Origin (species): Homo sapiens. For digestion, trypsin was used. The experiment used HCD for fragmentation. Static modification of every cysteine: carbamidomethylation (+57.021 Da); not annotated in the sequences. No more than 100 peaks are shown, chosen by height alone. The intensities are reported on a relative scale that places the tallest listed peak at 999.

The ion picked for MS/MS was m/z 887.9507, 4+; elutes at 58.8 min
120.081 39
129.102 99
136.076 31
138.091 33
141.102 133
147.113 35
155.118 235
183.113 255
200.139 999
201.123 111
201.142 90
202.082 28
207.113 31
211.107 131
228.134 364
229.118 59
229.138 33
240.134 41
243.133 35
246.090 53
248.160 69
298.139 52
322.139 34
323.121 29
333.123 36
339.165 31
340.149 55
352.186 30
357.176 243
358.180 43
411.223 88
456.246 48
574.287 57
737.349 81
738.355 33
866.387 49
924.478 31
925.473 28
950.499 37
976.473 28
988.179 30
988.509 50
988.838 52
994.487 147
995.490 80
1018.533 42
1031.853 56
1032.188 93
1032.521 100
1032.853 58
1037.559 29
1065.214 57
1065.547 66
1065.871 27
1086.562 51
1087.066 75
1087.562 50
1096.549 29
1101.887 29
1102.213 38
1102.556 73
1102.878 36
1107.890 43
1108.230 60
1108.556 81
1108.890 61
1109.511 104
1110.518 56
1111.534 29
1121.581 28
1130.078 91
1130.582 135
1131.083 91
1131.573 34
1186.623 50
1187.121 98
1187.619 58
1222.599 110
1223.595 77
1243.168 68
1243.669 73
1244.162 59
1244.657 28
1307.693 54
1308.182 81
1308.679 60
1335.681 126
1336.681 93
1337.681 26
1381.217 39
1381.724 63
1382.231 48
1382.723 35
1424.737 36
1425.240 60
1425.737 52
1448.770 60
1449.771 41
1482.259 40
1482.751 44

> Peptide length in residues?
It has 29 residues.

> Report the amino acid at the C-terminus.
K, that is, lysine.

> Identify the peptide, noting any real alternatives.
1) NIEVMNSFELLSHTVEEKIIIDKEYYYTK (high)

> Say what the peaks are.
147.113 y(1), 248.160 y(2), 411.223 y(3), 574.287 y(4), 737.349 y(5), 866.387 y(6), 994.487 y(7), 1109.511 y(8), 1222.599 y(9), 1335.681 y(10), 1448.770 y(11), 1086.562 y(17)^2, 1130.078 y(18)^2, 1186.623 y(19)^2, 1243.168 y(20)^2, 1307.693 y(21)^2, 1381.217 y(22)^2, 1424.737 y(23)^2, 988.179 y(24)^3, 1031.853 y(25)^3, 1107.890 y(27)^3, 228.134 b(2), 357.176 b(3), 456.246 b(4), 129.102 y(1)-H2O, 976.473 y(7)-H2O, 211.107 b(2)-NH3, 339.165 b(3)-H2O, 340.149 b(3)-NH3, 200.139 a(2), 183.113 int LS-H2O, 201.123 int LS, 202.082 int NS, 229.118 int EV, 243.133 int IE, 246.090 int MN, 333.123 int MNS, 120.081 immonium F, 136.076 immonium Y, 201.142 a(2) 13C, 229.138 b(2) 13C, 358.180 b(3) 13C, 738.355 y(5) 13C, 988.509 y(24)^3 13C, 988.838 y(24)^3 13C2, 995.490 y(7) 13C, 1032.188 y(25)^3 13C, 1032.521 y(25)^3 13C2, 1032.853 y(25)^3 13C3, 1087.066 y(17)^2 13C, 1087.562 y(17)^2 13C2, 1108.230 y(27)^3 13C, 1108.556 y(27)^3 13C2, 1108.890 y(27)^3 13C3, 1110.518 y(8) 13C, 1130.582 y(18)^2 13C, 1131.083 y(18)^2 13C2, 1187.121 y(19)^2 13C, 1187.619 y(19)^2 13C2, 1223.595 y(9) 13C, 1243.669 y(20)^2 13C, 1244.162 y(20)^2 13C2, 1244.657 y(20)^2 13C3, 1336.681 y(10) 13C, 1337.681 y(10) 13C2, 1381.724 y(22)^2 13C, 1382.231 y(22)^2 13C2, 1382.723 y(22)^2 13C3, 1425.240 y(23)^2 13C, 1425.737 y(23)^2 13C2, 1449.771 y(11) 13C

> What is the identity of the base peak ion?
Ion a(2) is the peak at m/z 200.139: the first 2 residues (NI), charge 1+, minus CO.